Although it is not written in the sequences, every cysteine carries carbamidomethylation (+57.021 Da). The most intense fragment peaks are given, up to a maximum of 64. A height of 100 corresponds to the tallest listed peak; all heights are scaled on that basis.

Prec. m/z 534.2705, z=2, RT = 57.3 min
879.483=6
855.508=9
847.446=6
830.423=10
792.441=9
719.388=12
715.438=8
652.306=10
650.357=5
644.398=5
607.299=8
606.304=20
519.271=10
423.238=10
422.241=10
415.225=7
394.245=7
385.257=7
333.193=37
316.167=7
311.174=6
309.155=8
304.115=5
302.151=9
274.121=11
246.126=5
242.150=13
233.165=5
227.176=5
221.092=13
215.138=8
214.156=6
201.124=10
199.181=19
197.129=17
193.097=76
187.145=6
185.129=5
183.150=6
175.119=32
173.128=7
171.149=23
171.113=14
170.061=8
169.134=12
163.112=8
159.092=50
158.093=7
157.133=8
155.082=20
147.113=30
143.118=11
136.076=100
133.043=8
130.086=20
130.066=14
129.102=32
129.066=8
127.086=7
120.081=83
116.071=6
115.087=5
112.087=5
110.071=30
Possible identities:
1. GYQISWWK [99%]
Chemical formula: C53H70N12O12
Precursor mass error: +2.6 ppm
Explained intensity: 49%
Cleavages seen: 6 of 7
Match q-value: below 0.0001
Protein match: Neural cell adhesion molecule L1-like protein (CHL1, G1SLX1)
Protein's organism: Oryctolagus cuniculus
Neutral mass: 1066.526 Da
Order not fixed by the main ion series: G1-Y2
Peak labels: y1 (147.11), y2 (333.19), y3 (519.27), y4 (606.30), y5 (719.39), y6 (847.45), b2 (221.09), y1-18 (129.10), y1-17 (130.09), y2-17 (316.17), y6-17 (830.42), y6-18^2 (415.23), a2 (193.10), internal IS-28 (173.13), internal IS (201.12), internal QI-28 (214.16), internal QI (242.15), internal SW-28 (246.13), internal SW (274.12), Imm-Y (136.08), Imm-W (159.09)

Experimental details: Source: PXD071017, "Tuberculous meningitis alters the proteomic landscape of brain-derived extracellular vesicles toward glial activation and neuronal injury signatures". The biological source of the sample is Oryctolagus cuniculus. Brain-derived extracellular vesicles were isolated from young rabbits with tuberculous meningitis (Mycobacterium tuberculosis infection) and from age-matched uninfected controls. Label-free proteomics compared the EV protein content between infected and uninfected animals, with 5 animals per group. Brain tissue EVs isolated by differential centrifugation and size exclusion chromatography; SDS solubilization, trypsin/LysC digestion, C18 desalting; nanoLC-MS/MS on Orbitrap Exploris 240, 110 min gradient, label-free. Sample conditions: material: brain-derived extracellular vesicles. Proteins were cut into peptides with trypsin. The mass spectrometer used for acquisition was Orbitrap Exploris 240.